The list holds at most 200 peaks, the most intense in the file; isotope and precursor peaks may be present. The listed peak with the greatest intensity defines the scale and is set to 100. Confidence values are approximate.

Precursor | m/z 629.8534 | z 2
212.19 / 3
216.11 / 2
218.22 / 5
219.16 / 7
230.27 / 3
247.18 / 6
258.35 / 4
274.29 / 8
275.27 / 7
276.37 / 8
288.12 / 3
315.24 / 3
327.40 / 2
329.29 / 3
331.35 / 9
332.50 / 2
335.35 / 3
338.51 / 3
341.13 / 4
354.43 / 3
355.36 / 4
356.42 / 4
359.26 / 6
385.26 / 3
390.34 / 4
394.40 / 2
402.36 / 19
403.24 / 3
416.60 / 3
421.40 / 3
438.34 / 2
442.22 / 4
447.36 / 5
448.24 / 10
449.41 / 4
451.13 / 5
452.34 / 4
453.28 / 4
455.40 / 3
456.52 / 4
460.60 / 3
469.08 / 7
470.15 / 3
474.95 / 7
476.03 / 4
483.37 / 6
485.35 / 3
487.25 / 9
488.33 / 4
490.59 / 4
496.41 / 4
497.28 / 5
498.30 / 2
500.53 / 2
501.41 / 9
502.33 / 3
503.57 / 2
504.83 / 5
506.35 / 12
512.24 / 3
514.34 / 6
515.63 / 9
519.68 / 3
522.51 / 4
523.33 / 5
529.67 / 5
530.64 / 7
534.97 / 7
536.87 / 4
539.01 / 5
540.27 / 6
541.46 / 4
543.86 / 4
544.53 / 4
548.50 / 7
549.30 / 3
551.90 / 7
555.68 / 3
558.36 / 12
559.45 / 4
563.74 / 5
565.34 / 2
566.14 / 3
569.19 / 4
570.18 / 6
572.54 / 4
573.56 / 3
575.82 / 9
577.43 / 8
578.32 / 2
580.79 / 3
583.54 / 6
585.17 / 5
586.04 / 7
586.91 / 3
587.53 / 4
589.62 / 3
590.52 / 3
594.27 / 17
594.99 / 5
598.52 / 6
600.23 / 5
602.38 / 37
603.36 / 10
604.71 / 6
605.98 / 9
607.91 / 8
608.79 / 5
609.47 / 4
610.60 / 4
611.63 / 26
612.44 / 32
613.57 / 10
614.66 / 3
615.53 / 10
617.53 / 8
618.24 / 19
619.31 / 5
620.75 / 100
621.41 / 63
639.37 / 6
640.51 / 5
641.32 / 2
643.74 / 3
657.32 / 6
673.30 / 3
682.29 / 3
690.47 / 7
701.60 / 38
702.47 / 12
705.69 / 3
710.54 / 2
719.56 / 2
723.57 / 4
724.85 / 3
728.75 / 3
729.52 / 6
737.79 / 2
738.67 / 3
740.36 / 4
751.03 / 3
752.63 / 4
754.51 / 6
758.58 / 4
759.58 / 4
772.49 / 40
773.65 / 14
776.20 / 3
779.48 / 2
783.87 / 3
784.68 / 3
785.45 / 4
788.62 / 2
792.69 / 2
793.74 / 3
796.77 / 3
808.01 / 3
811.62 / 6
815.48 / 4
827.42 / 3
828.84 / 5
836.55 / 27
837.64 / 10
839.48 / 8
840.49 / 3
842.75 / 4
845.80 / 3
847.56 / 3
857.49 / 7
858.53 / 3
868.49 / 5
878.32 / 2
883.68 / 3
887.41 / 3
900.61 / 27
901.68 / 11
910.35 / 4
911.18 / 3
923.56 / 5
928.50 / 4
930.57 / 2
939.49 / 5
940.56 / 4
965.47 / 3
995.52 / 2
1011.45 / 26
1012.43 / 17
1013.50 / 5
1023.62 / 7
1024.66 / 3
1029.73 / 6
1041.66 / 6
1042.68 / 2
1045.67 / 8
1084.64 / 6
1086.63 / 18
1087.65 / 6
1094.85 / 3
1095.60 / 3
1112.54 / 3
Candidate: ATGEQAVTVAIAK (confidence 0.99)
Modified residues: none
Formula: C54H95N15O19
Theoretical neutral mass: 1257.6929 Da
Mass error: -0.5 ppm
Matched intensity: 32%
Cleavages seen: 10 of 12
Observed mass: 1257.692 Da
What each peak is:
620.75,parent-18^2
772.49,y8
701.60,y7
602.38,y6
900.61,y9
402.36,y4
1086.63,y11
773.65,y8 iso1
702.47,y7 iso1
558.36,b6
901.68,y9 iso1
603.36,y6 iso1
331.35,y3
501.41,y5
487.25,b5
515.63,y10^2
839.48,b9-18
857.49,b9
359.26,b4
1087.65,y11 iso1
1041.66,b11
657.32,b7
218.22,y2
559.45,b6 iso1
928.50,b10
403.24,y4 iso1
858.53,b9 iso1
502.33,y5 iso1
1042.68,b11 iso1

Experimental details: The study covers Bathymodiolus thermophilus and Bathymodiolus azoricus. Sample details: material: gill tissue. Digestion was done with trypsin. MS2 resolution: low (0.5 m/z tolerance).